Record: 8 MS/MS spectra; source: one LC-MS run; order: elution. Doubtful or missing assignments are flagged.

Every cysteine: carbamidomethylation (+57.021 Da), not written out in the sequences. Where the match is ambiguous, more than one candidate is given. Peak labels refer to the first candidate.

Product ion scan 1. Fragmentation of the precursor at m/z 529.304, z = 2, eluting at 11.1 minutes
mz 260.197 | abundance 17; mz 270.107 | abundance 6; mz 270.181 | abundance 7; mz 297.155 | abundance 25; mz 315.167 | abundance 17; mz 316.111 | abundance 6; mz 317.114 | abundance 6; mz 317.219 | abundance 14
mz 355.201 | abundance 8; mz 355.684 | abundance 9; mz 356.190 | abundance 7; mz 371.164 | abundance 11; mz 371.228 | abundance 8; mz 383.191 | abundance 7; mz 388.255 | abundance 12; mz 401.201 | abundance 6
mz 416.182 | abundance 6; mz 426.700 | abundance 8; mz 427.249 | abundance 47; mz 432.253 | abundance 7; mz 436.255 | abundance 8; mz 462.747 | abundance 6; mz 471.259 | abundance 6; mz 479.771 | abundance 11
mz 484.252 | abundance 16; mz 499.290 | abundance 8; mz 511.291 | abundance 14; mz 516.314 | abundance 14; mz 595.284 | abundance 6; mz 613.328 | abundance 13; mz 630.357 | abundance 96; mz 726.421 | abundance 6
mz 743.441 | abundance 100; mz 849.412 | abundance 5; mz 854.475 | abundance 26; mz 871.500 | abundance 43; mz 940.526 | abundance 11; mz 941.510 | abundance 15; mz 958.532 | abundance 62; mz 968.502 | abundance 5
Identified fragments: y2+ 260.20; b3-H2O+ 297.16; b3+ 315.17; internal-QIN 356.19; y3-NH3+ 371.23; y3+ 388.26; y7++ 436.26; y8-NH3++ 471.26; y8++ 479.77; internal-QINQ 484.25; y4-NH3+ 499.29; y4+ 516.31; y5-NH3+ 613.33; y5+ 630.36; y6-NH3+ 726.42; y6+ 743.44; y7-NH3+ 854.48; y7+ 871.50; y8-H2O+ 940.53; y8-NH3+ 941.51; y8+ 958.53
First choice: VSQINQQIK, probability 0.99
Mods: none; Bonds covered: 7 of 8; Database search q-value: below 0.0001; Residues the ladder does not order: I8-K9

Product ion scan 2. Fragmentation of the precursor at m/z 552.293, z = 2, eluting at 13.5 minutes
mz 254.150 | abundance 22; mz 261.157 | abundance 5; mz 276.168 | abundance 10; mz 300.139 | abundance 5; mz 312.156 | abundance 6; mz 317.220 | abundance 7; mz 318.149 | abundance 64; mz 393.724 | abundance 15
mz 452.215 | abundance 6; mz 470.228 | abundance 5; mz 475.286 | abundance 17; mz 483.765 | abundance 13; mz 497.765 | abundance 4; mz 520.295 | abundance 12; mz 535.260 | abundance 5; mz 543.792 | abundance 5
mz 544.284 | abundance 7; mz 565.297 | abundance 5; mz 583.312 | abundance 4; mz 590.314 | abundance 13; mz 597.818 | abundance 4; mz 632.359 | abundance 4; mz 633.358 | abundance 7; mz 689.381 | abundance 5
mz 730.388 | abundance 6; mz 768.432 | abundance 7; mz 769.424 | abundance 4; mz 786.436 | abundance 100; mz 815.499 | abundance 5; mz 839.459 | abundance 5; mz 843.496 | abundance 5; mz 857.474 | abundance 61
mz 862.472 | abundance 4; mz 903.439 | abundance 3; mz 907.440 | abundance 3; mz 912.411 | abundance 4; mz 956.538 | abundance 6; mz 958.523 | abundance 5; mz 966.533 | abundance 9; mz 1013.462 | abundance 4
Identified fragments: b3-CH4SO+ 254.15; b3-H2O+ 300.14; internal-PVD 312.16; y3+ 317.22; b3+ 318.15; y8++ 393.72; internal-PVDGT 470.23; y5+ 475.29; precursor-CH4SO++ 520.30; b6-CH4SO+ 565.30; internal-PVDGTI 583.31; y6+ 590.31; y7+ 689.38; y8-H2O+ 768.43; y8+ 786.44; y9-H2O+ 839.46; y9+ 857.47; y10+ 956.54
First choice: M(+15.99)VAPVDGTIGK, probability 0.99
Mods: oxidation on M1; Bonds covered: 7 of 10; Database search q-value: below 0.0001; Residues the ladder does not order: G7-T8, I9-K11

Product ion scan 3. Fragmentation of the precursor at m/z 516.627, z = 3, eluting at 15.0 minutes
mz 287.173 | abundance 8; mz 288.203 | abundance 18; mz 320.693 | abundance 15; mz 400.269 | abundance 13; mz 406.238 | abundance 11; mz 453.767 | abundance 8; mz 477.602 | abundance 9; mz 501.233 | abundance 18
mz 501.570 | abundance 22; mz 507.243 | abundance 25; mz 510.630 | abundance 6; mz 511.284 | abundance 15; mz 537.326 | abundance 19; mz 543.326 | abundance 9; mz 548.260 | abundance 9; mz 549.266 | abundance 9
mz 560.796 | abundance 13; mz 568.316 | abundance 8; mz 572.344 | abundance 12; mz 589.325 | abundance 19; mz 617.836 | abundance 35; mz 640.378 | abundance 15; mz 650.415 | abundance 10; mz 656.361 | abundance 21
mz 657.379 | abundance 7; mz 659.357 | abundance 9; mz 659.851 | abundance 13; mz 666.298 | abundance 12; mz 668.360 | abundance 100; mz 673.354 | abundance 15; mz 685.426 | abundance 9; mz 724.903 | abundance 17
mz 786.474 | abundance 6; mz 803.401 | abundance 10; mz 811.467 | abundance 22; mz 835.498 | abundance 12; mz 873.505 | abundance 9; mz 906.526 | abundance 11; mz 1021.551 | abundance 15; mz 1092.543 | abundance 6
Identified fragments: y3+ 400.27; y8++ 453.77; y9++ 511.28; y4+ 537.33; y11++ 589.33; y12++ 617.84; y5+ 650.42; y13-H2O++ 659.36; y13-NH3++ 659.85; y13++ 668.36; y14++ 724.90; y8+ 906.53; y9+ 1021.55
First choice: VLTGGVDANALHRPK, probability 0.99
Mods: none; Bonds covered: 9 of 14; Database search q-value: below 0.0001; Residues the ladder does not order: G5-V6, A8-A10, R13-K15
Likely interfering peptide: TGSTLALSGPK (2+), giving y6+ 572.34; y7+ 685.43; y8+ 786.47; y9+ 873.51

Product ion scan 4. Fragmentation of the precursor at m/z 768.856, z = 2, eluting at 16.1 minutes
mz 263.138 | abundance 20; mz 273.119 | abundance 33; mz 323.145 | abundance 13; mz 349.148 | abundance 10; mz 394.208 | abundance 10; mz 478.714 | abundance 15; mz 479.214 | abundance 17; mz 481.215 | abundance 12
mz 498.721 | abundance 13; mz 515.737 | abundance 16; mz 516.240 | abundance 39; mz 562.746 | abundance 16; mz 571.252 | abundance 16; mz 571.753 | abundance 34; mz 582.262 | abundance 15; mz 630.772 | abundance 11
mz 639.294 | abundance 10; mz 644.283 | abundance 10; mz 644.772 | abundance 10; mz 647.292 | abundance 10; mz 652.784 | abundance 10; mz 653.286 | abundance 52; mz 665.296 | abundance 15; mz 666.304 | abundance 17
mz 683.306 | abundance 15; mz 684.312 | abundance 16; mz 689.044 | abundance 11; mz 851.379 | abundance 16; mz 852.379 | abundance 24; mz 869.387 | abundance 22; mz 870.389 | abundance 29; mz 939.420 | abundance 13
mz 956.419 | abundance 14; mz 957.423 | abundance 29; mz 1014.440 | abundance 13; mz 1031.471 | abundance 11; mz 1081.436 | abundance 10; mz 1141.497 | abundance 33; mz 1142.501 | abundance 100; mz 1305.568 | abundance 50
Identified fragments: y11-H2O++ 639.29; y9+ 1081.44
First choice: LAGTLDSVSTCPCR, probability 0.60; alternatively something else, probability 0.40

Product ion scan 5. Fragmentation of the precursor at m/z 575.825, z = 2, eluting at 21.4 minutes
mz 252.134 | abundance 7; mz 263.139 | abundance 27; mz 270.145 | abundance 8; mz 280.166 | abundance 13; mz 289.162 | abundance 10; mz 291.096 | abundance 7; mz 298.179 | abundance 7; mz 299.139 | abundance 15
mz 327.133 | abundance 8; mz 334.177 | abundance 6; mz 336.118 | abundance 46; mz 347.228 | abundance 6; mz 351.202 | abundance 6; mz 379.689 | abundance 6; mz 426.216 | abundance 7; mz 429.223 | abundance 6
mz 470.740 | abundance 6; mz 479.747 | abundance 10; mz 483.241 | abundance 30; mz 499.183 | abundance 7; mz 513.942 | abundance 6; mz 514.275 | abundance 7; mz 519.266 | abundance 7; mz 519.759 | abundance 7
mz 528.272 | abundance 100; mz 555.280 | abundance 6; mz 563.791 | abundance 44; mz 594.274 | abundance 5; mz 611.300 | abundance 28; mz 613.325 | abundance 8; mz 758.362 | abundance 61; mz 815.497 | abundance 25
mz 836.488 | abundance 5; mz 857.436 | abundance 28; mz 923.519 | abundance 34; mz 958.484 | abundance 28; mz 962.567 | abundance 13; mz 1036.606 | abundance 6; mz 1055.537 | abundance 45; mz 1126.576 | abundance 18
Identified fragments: y3+ 347.23; y8+ 815.50; y9+ 962.57
First choice: TSFGGQIITVK, probability 0.90
Mods: none; Bonds covered: 3 of 10; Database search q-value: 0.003; Residues the ladder does not order: T1-S2, G4-I8, T9-K11
Likely interfering peptide: DGYYVAPTVFQGHNR (3+), giving y2+ 289.16; b3+ 336.12; y4+ 483.24; b4+ 499.18; y5+ 611.30; y7+ 857.44; y8+ 958.48; y9+ 1055.54; y10+ 1126.58

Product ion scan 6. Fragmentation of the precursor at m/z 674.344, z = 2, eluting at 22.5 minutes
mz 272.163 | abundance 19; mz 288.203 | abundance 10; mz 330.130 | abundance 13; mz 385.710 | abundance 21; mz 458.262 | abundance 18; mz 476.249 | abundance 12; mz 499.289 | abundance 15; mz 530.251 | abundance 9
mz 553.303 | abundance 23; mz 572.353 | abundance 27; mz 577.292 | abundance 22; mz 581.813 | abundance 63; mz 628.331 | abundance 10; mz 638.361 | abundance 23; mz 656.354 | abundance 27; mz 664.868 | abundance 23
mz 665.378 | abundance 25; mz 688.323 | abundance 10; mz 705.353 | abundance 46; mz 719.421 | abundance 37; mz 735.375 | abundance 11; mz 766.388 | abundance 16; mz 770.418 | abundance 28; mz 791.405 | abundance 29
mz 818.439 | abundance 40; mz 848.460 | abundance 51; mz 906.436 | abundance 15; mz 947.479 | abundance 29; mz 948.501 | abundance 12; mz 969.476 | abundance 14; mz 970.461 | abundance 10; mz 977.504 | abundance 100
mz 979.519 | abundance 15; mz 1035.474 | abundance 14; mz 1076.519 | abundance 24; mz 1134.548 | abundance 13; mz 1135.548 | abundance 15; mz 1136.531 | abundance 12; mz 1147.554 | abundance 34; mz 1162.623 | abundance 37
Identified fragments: b3+ 272.16; internal-AEE 330.13; y4+ 476.25; b5+ 530.25; y5+ 577.29; y6-NH3+ 688.32; y6+ 705.35; y7+ 818.44; y8+ 947.48; y9+ 1076.52; y10+ 1147.55
First choice: SLAEEIQTSVDR, probability 0.99
Mods: none; Bonds covered: 7 of 11; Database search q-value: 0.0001; Residues the ladder does not order: S1-L2, S9-R12
Likely interfering peptide: ALGKEEFGNIIR (2+), giving y2+ 288.20; b5+ 499.29; y5+ 572.35; b6+ 628.33; y6+ 719.42; y7+ 848.46; y8+ 977.50; y10+ 1162.62

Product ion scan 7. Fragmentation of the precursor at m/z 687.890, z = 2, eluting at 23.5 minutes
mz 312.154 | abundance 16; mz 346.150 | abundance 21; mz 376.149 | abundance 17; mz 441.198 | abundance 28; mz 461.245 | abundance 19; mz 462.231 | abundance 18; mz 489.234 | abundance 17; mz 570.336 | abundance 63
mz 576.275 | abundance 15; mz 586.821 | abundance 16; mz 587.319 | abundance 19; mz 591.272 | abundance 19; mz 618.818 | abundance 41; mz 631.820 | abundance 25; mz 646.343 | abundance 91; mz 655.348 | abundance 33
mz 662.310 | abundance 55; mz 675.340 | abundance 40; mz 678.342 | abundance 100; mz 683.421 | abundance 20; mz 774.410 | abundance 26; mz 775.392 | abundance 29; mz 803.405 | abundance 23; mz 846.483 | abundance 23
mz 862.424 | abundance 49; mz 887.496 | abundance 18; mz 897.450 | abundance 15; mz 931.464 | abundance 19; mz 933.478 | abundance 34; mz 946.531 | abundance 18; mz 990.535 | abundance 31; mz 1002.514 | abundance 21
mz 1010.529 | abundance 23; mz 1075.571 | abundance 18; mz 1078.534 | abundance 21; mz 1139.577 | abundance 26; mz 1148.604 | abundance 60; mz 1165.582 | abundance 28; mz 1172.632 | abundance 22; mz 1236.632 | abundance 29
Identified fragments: y5+ 570.34; y6+ 683.42; y7+ 846.48; y9+ 990.54; y11+ 1148.60
First choice: ILGTGSYLPAQVR, probability 0.90
Mods: none; Bonds covered: 5 of 12; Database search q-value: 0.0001; Residues the ladder does not order: G3-T4, G5-S6, P9-R13
Likely interfering peptide: LPYDLVVDGQTR (2+), giving y4+ 461.25; b4+ 489.23; y5+ 576.28; y6+ 675.34; y7+ 774.41; y8+ 887.50; y10+ 1165.58

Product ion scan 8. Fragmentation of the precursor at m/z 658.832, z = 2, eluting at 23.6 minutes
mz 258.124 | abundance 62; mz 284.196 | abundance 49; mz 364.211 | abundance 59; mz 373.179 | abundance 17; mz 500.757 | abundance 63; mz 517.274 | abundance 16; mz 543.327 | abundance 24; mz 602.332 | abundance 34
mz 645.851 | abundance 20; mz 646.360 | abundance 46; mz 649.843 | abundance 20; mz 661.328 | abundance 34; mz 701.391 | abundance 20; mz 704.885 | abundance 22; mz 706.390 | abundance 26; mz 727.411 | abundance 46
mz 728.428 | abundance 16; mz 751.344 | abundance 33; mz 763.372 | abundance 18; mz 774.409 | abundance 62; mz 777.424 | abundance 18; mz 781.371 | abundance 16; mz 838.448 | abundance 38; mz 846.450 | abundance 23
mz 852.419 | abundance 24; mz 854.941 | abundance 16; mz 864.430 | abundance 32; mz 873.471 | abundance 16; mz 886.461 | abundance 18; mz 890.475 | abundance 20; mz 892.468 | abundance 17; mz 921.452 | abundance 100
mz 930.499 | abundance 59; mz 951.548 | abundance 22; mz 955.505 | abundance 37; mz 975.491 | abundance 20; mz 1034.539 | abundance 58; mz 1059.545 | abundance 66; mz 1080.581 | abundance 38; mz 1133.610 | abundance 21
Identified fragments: y5+ 543.33; y6+ 706.39; y7+ 777.42; y8+ 892.47
First choice: (-17.03)-QAELDAYSAPIR, probability 0.90
Mods: cyclisation to pyroglutamate on the N-terminus; Bonds covered: 4 of 11; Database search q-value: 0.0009; Residues the ladder does not order: Q1-L4, S8-R12
Likely interfering peptide: KSETFSTAADGQTQVEIHVLQGER (4+), giving y6+ 701.39; b7+ 781.37; y7+ 838.45; y9+ 1080.58

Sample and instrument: Protease: trypsin. Mass spectrometer: Orbitrap Exploris 480. Fragmentation method: HCD.